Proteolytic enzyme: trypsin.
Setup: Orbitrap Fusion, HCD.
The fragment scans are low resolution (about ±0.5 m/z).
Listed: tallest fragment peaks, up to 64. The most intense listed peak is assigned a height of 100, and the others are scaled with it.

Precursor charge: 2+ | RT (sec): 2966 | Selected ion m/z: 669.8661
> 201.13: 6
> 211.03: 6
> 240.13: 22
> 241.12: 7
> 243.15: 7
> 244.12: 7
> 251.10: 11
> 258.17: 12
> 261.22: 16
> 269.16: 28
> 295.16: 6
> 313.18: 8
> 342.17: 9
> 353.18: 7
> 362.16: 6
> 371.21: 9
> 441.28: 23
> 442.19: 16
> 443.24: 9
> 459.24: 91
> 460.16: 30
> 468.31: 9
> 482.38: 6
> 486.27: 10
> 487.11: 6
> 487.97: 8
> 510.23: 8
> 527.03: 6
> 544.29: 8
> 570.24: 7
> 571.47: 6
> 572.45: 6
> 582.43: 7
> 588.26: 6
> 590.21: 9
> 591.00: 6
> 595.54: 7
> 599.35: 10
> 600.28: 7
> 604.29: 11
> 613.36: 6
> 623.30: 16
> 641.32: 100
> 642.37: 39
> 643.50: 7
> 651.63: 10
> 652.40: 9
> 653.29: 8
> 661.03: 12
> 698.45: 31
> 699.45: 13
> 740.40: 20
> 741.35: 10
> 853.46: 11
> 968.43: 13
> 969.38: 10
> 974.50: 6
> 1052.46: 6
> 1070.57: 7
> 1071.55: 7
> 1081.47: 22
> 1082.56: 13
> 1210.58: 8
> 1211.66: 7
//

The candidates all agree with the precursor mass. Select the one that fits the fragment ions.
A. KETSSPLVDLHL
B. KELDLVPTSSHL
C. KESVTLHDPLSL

The peptide is KELDLVPTSSHL (B).

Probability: 0.99
Identified fragments: y2 (269.16) | y4 (443.24) | y5 (544.29) | y6 (641.32) | y7 (740.40) | y8 (853.46) | y9 (968.43) | y10 (1081.47) | y11 (1210.58) | b2 (258.17) | b3 (371.21) | b4 (486.27) | b5 (599.35) | b6 (698.45) | b10 (1070.57) | b11²⁺ (604.29) | y2-H2O (251.10) | y6-H2O (623.30) | b2-H2O (240.13) | b3-H2O (353.18) | b4-H2O (468.31) | b5-NH3 (582.43) | prec-H2O²⁺ (661.03) | y6 M+1 (642.37) | b6 M+1 (699.45) | y7 M+1 (741.35) | y9 M+1 (969.38) | y10 M+1 (1082.56) | y11 M+1 (1211.66)